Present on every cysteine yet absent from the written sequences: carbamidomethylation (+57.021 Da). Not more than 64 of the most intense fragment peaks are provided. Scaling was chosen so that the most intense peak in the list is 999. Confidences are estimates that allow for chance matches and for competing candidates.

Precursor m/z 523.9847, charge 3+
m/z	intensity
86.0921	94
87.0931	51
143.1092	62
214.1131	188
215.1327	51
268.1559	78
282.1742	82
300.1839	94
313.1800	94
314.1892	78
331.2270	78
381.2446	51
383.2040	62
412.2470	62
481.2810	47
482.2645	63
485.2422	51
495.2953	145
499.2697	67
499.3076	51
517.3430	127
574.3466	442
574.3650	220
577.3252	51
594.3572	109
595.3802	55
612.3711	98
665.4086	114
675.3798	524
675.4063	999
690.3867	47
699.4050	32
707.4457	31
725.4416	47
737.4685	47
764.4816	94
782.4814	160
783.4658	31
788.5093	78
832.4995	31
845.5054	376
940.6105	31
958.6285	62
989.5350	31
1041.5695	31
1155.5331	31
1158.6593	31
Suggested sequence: VNVVSILGITGSVLAK
Reliability: very likely, 90%
Could also be: none
Molecular formula: C71H128N18O21
Calculated mass: 1568.9501 Da
Mass error: -11.4 ppm
Bond coverage: 6 of 15
Source protein: HEAT repeat-containing protein 3 (HEATR3, Q7Z4Q2)
Stretches of unproven order: V1-I6, S12-K16
Peak annotations: y7 = 675.4063, y9 = 845.5054, y6 = 574.3650, b8 = 782.4814, y5 = 517.3430, b6-H2O = 594.3572, b6 = 612.3711, b8-H2O = 764.4816, b5-NH3 = 482.2645, b5-H2O = 481.2810, b7 = 725.4416, b7-H2O = 707.4457

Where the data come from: The analysed material came from Homo sapiens. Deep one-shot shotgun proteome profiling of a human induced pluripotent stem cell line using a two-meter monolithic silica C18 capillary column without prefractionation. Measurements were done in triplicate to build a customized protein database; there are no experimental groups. The sample: strain: induced pluripotent stem cell line 606A1, passage 46; material: cell lysate. Proteolytic enzyme: trypsin. Acquisition was done on TripleTOF 5600.